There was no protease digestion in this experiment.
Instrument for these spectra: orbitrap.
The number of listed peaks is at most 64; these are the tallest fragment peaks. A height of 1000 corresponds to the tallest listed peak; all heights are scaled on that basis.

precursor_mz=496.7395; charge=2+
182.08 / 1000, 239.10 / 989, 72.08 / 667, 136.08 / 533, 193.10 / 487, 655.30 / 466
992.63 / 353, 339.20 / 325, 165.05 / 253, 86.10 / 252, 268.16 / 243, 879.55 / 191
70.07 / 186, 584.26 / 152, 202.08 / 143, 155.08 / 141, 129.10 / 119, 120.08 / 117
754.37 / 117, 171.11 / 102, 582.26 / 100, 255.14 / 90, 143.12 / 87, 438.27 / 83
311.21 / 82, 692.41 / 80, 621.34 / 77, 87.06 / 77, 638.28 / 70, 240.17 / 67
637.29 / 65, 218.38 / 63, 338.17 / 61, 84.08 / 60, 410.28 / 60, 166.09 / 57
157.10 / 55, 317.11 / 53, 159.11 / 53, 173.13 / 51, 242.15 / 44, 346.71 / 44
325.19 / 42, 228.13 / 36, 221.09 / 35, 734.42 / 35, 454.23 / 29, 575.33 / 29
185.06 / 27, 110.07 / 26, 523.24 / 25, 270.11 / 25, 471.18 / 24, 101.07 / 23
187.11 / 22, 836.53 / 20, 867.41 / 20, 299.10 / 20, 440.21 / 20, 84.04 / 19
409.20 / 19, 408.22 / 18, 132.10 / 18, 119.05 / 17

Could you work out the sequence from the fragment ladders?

Precursor m/z 496.7395 at 2+ works out to 991.464 Da neutral mass.

y ladder, read from the C-terminal end, beginning with water plus a proton (19.018):
y1 182.08: +163.06 = Y
y2 239.10: +57.02 = G
y3 338.17: +99.07 = V
y4 409.20: +71.03 = A
Interval from the last y ion to the full peptide (MH+): 583.27 = residues left unassigned

b series | from N-terminus | start H+ (1.007):
b2 202.08: +201.07 = a gap that may be N + S (this step gives no order)
b3 317.11: +115.03 = D
b5 471.18: +154.07 = a gap that may be G + P (this step gives no order)
b6 584.26: +113.08 = L/I
b7 655.30: +71.04 = A
b8 754.37: +99.07 = V
What is left from the last b ion to MH+ less water: 220.09 = a gap that may be G + Y (this step gives no order)

Result: [gap 201.07]D[gap 154.07]LAVGY, incomplete where a mass is shown. Mass does not tell L from I, so L stands for either.

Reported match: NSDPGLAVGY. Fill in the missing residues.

201.07: NS, 201.075 by calculation
154.07: PG, 154.074 by calculation
Its calculated mass is 991.461 Da, and the precursor gives 991.464.

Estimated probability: 99%
Peak assignments: P immonium at 70.07, V immonium at 72.08, L/I immonium at 86.10, a1 at 87.06, int VG-CO at 129.10, Y immonium at 136.08, int GL-CO at 143.12, int PG at 155.08, int VG at 157.10, int GL at 171.11, y1 at 182.08, b2-NH3 at 185.06, b2 at 202.08, y2-H2O at 221.09, int AVG at 228.13, y2 at 239.10, int GLA at 242.15, int PGL at 268.16, int DPG at 270.11, b3-H2O at 299.10, b3 at 317.11, y3 at 338.17, int PGLA at 339.20, y4 at 409.20, int PGLAV at 438.27, b5 at 471.18, b6 at 584.26, b7-H2O at 637.29, b7-NH3 at 638.28, b7 at 655.30, b8 at 754.37